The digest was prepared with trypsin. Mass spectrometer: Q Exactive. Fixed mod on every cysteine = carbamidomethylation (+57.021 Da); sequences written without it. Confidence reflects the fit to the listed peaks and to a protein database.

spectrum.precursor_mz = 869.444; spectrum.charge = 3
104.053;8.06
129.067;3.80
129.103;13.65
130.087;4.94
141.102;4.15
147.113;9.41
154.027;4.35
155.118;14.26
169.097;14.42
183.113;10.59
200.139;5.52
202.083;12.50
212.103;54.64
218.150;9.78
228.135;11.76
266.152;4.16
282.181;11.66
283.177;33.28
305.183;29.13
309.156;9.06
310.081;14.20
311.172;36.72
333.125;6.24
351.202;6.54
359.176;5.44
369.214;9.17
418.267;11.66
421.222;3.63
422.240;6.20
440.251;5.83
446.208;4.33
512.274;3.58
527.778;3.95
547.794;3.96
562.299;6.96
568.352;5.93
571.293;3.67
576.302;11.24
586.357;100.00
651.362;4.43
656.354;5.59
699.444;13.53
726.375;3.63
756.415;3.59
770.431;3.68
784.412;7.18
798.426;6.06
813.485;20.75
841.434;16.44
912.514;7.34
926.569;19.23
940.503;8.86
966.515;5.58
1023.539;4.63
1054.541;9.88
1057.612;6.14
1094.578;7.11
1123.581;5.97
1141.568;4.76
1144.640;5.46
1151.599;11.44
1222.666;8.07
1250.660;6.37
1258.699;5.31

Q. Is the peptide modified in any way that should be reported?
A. Affirmative: phosphorylation on T3.

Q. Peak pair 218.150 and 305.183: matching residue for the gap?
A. gap=87.033; residue=serine (S); residue mass=87.032

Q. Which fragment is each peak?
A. y1+ +K at 147.11; y2+ +A at 218.15; y3+ +S at 305.18; y4+ +L at 418.27; y6+ +PA at 586.36; y7+ +I at 699.44; y8+ +N at 813.49; y9+ +L at 926.57; y10+ +M at 1057.61; y11+ +S at 1144.64; b2+ +AG at 129.07; b3+ +T[Phospho] at 310.08; y1-H2O+ at 129.10; y1-NH3+ at 130.09; y2-H2O+ at 200.14; y6-H2O+ at 568.35; b3-H3PO4+ at 212.10; b4-H3PO4+ at 311.17; b7-H3PO4+ at 651.36; b8-H3PO4+ at 798.43; b10-H3PO4+ at 966.52; b11-H3PO4+ at 1023.54; b11-H3PO4++ at 512.27; b12-H3PO4+ at 1094.58; b12-H3PO4++ at 547.79; b13-H3PO4+ at 1151.60; b13-H3PO4++ at 576.30; b14-H3PO4+ at 1250.66; b16-H3PO4++ at 726.38; int(PA-CO) at 141.10; int(PA) at 169.10; int(NS) at 202.08; int(LN) at 228.14; int(IPA) at 282.18; int(NSM) at 333.13; int(MLN) at 359.18; int(PALS) at 369.21; int(PALSA) at 440.25; int(NSML) at 446.21; int(PSRFPA) at 656.35; imm M at 104.05

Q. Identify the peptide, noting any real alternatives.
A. AGT[Phospho]VPSRFPAGAGVNSMLNIPALSAK, 98%

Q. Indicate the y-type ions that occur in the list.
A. y1, y2, y3, y4, y6, y7, y8, y9, y10 and y11.